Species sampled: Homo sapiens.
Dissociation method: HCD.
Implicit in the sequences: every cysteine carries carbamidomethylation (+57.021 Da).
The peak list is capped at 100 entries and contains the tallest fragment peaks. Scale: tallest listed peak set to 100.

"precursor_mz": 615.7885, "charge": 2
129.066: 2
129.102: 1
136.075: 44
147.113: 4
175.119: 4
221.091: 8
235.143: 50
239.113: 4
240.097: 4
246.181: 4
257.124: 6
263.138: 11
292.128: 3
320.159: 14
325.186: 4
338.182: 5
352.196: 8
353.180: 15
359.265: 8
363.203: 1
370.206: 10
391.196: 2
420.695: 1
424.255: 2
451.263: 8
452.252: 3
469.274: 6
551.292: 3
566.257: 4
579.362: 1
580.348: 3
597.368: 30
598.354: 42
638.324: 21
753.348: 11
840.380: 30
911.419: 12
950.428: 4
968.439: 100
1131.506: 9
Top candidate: VYGASDSNVYR - 99%
PTMs: none; Molecular formula: C53H79N15O19; Monoisotopic mass: 1229.5677 Da; Intensity explained: 67%; Protein: Growth hormone variant (GH2, P01242); Species: Homo sapiens; Precursor neutral mass: 1229.562 Da; Order not fixed by the main ion series: N8-V9
Ions assigned:
175.119 → y_1
338.182 → y_2
551.292 → y_4
638.324 → y_5
753.348 → y_6
840.380 → y_7
420.695 → y_7++
911.419 → y_8
968.439 → y_9
1131.506 → y_10
566.257 → y_10++
263.138 → b_2
320.159 → b_3
391.196 → b_4
950.428 → y_9-H2O
235.143 → a_2
363.203 → a_4
129.066 → int GA
221.091 → int YG
292.128 → int YGA
136.075 → immonium Y